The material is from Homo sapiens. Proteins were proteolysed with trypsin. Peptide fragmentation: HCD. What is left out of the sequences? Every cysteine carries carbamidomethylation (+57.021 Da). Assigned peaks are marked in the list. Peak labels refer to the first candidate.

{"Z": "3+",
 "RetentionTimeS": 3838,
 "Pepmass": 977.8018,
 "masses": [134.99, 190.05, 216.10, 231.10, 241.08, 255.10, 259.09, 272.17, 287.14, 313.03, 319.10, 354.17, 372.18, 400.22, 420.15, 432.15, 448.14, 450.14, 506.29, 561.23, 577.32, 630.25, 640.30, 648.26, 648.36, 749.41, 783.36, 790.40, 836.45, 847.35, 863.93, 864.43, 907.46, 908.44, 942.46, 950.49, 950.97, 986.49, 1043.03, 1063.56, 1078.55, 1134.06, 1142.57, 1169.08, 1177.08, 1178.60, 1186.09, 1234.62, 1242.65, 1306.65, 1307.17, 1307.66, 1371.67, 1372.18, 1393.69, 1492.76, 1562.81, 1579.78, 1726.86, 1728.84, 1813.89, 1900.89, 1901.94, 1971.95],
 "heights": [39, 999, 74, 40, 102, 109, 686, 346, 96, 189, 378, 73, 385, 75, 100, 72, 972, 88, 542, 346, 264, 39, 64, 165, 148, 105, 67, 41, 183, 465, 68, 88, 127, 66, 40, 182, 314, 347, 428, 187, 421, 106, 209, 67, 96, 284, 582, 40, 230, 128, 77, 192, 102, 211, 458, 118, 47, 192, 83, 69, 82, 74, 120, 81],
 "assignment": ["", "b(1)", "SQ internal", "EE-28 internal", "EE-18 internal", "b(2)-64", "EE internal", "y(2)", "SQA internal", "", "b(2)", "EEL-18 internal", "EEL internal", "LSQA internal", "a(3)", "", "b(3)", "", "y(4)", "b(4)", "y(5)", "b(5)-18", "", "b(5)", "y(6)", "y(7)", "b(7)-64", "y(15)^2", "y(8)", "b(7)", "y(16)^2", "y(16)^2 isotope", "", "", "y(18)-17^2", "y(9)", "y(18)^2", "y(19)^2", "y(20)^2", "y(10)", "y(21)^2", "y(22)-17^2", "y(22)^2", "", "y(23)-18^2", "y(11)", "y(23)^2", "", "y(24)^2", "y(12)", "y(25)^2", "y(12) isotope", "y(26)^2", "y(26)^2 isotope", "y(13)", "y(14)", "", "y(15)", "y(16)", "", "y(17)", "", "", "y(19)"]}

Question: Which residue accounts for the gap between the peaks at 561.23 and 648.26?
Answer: The two peaks differ by 87.03; this matches serine (S), residue mass 87.03.

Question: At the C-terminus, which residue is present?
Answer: That is arginine (R).

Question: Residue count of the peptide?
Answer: Length: 27 residues.

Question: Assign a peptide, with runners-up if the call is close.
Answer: [Acetyl]-M[Oxidation]EELSQALASSFSVSQDLNSTAAPHPR
Chance of being right: 99%